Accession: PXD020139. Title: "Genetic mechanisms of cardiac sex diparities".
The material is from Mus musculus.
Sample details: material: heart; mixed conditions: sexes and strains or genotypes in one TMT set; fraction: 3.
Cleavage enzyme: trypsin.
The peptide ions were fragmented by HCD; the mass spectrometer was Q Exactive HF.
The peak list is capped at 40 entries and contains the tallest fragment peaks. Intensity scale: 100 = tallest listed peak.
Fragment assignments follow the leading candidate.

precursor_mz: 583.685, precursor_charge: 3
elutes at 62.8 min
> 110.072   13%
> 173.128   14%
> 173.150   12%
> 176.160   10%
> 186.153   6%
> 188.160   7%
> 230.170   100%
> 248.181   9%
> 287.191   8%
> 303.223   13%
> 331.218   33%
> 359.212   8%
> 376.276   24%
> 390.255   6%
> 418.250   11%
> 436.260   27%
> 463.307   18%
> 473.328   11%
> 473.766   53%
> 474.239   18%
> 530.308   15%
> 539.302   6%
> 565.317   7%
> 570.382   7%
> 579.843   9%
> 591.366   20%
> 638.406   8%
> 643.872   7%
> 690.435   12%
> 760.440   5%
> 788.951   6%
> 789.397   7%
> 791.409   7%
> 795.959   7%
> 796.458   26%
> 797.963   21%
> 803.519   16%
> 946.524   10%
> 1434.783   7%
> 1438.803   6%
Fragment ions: 376.276 y1; 463.307 y2; 591.366 y3; 690.435 y4; 803.519 y5; 638.406 y7++; 359.212 b1; 474.239 b2; 946.524 b4; 473.766 b4++; 530.308 b5++; 579.843 b6++; 643.872 b7++; 331.218 a1; 230.170 intact tag
Ranking:
  [TMT6plex]-EDK[TMT6plex]DLVQSK[TMT6plex]: almost certain
Modified residues: a TMT 6/10/11-plex tag on the N-terminus, a TMT 6/10/11-plex tag on K3 and a TMT 6/10/11-plex tag on K9; Molecular formula: C68[13C]12H136N15[15N]3O24; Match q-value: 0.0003; Protein: Dystonin (Dst, S4R1P5); Protein positions: 5684-5692